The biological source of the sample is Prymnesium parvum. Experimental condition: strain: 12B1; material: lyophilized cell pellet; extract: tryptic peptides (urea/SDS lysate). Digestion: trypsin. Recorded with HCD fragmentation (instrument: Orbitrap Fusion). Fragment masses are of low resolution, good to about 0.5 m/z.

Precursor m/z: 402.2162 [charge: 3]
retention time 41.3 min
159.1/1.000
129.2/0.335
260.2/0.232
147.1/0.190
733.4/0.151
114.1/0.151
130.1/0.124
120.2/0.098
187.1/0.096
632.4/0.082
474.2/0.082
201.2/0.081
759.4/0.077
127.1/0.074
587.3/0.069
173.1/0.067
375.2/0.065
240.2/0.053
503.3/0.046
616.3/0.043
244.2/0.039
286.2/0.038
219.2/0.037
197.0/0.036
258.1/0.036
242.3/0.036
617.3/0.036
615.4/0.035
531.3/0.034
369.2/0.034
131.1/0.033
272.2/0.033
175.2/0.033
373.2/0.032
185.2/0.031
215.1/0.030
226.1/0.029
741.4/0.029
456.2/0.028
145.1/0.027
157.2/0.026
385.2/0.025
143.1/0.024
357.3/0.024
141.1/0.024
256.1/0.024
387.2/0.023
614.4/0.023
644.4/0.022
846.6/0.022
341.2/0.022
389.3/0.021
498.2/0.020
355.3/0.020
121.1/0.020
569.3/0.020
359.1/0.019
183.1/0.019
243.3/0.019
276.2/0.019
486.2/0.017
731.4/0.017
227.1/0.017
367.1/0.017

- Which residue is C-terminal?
  Lysine (K).

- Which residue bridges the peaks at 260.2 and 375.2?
  The residue matching the gap of 115.0 is aspartate (D), residue mass 115.0.

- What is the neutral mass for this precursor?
  Computed: 1203.627 Da. Method: (m/z − 1.00728) × 3.

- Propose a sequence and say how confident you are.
  SVGDLTEKDLK
Certainty: firm, 99%

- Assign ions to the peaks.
  147.1 = y1, 260.2 = y2, 375.2 = y3, 503.3 = y4, 632.4 = y5, 733.4 = y6, 846.6 = y7, 187.1 = b2, 244.2 = b3, 359.1 = b4, 129.2 = y1-H2O, 614.4 = y5-H2O, 226.1 = b3-H2O, 159.1 = a2

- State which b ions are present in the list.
  b2, b3 and b4.

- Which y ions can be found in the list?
  y1, y2, y3, y4, y5, y6 and y7.